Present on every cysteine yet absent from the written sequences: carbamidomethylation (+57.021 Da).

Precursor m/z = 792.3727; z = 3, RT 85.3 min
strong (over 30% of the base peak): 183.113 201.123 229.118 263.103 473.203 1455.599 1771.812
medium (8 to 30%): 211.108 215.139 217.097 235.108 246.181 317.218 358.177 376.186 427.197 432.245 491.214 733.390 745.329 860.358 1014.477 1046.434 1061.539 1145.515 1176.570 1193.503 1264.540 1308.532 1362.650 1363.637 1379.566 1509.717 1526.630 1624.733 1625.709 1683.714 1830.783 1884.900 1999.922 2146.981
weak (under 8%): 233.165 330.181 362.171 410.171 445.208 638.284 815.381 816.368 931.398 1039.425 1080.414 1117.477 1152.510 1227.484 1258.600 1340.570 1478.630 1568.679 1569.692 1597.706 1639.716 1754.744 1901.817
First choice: EVFDLFDFWDGRDGMIDAVK
Reliability: 0.99
Formula: C109H155N25O33S
Intensity explained: 57%
Bonds covered: 14 of 19
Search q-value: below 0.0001
Residues the ladder does not order: E1-V2, G11-D13, G14-M15, V19-K20
Fragment annotation: a2 201.123 | b2-18 211.108 | b2 229.118 | int FD-28 235.108 | y2 246.181 | int FD 263.103 | y3 317.218 | b3-18 358.177 | int VFD 362.171 | b3 376.186 | int FDF 410.171 | y4 432.245 | b4-18 473.203 | b4 491.214 | y7 733.390 | y10 1061.539 | y11 1176.570 | y12 1362.650 | y13 1509.717 | y14 1624.733 | y15 1771.812 | b15 1830.783 | y16 1884.900 | y17 1999.922 | y18 2146.981

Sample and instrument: Origin (species): Schistosoma mansoni. Sample conditions: material: esophageal fragment; time: adult, 45 days after mouse infection. The digestion used trypsin.